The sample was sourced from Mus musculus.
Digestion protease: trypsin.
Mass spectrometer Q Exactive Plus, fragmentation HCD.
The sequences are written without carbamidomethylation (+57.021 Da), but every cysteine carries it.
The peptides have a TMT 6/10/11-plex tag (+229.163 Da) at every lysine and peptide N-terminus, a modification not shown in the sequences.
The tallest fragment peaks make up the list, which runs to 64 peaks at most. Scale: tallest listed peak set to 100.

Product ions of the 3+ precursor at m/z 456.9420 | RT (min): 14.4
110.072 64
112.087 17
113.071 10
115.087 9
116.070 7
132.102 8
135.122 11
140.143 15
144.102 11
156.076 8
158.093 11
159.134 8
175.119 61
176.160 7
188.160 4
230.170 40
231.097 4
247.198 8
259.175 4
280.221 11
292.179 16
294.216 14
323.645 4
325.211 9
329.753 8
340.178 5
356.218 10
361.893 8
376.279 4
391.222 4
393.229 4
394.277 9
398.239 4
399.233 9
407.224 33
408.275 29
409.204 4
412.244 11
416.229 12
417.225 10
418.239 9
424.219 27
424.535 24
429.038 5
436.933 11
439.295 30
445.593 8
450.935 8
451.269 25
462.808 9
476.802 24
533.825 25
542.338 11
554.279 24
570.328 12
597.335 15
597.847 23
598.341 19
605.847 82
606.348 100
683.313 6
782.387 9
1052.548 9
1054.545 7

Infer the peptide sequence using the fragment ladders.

The precursor m/z of 456.9420 at charge 3+ translates to a neutral mass of 1367.804 Da.

y series (read from the C-terminus; start 19.018, water plus a proton):
y1 175.119: +156.101 = R
y3 417.225: +242.106 = a mass that would fit N + Q
y4 554.279: +137.054 = H
y5 683.313: +129.034 = E
y6 782.387: +99.074 = V
Mass difference, last y ion to MH+: 586.42 = K(+229.16) with the terminal +229.16

Result: KVEH[gap 242.106]R, incomplete where a mass is shown.

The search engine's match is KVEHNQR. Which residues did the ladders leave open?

242.106 = NQ (calculated 242.102)
Calculated mass 1367.804 Da; observed 1367.804 Da.

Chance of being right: 99%
Marked peaks: 110.072 [immonium H] | 112.087 [immonium R-17] | 158.093 [y1-17] | 175.119 [y1] | 230.170 [tag ion] | 294.216 [b1^2+] | 408.275 [b3^2+] | 417.225 [y3] | 450.935 [precursor-18^3+] | 451.269 [precursor-17^3+] | 476.802 [b4^2+] | 533.825 [b5^2+] | 554.279 [y4] | 597.847 [b6^2+] | 683.313 [y5] | 782.387 [y6]